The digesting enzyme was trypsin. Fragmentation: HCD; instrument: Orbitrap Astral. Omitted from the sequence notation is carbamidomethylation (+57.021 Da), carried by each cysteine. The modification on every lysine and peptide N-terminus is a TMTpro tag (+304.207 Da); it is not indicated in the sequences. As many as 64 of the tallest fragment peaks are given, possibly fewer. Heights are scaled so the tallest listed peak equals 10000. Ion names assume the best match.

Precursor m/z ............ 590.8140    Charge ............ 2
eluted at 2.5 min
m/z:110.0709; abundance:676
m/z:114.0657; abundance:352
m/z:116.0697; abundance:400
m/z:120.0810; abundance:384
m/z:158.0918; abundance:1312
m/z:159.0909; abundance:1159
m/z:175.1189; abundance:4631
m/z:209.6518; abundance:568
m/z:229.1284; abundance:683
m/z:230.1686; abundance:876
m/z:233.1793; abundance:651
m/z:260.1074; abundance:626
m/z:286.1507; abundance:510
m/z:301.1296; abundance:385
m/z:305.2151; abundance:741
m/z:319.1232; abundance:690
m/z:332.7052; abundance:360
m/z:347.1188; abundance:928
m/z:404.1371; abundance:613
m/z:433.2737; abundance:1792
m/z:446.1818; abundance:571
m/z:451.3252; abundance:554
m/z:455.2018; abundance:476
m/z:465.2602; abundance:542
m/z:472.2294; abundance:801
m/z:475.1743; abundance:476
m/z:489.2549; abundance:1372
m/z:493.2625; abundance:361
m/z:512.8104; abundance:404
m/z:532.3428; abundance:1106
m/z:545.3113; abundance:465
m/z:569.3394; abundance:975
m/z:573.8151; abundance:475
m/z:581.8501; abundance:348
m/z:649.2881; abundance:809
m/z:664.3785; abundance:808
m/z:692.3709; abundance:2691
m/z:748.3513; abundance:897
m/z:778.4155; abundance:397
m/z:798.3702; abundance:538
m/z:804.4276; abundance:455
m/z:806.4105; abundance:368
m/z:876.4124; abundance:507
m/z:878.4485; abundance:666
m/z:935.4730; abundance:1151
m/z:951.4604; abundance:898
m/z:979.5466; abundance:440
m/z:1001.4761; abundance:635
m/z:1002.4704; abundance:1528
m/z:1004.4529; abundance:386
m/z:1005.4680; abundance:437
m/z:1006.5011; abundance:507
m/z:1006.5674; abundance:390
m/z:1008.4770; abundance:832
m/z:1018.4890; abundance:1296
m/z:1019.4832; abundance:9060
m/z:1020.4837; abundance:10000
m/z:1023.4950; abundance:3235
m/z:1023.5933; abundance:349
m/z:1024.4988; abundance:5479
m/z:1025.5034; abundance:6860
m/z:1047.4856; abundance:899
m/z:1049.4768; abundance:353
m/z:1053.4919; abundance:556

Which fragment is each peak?
y1 = 175.1189 | y4 = 489.2549 | y5 = 649.2881 | y6 = 748.3513 | b1 = 433.2737 | b2 = 532.3428 | b3 = 692.3709 | b4 = 878.4485 | b5 = 935.4730 | b6 = 1006.5011 | y1-NH3 = 158.0918 | y2-NH3 = 229.1284 | y3-NH3 = 286.1507 | y4-NH3 = 472.2294 | a3 = 664.3785 | internal-CWG = 404.1371 | internal-VCW = 446.1818 | internal-CWGA = 475.1743 | W immonium = 159.0909 | tag ion = 305.2151

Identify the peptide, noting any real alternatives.
1) QVCWGAR 0.99